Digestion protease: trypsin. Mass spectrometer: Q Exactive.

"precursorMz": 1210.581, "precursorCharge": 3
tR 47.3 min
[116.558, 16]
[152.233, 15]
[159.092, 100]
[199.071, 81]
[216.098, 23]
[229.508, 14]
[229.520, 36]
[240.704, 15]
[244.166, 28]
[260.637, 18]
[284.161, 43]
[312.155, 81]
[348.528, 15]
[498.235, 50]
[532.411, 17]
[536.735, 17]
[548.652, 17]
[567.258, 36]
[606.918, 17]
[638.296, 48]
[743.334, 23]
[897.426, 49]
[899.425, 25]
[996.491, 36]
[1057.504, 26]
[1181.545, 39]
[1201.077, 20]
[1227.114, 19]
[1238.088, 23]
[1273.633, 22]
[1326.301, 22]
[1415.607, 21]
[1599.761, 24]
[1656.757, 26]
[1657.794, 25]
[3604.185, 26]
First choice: [Delta:H(2)C(2)]-DGLWSASSQVVLPSSSAFQGPDDYLVC[Carbamidomethyl]EVQHPK
Posterior probability: 40%
Also possible: none
Precursor neutral mass: 3628.721 Da
Peak annotations:
  159.092 W immonium
  199.071 b2
  312.155 b3
  498.235 b4
  897.426 y7
  638.296 b6-H2O
  284.161 a3
  996.491 y8
  567.258 b5-H2O
  244.166 y2
  1656.757 y14
  1057.504 b10
  1599.761 y13
  743.334 b7
  216.098 int(SQ)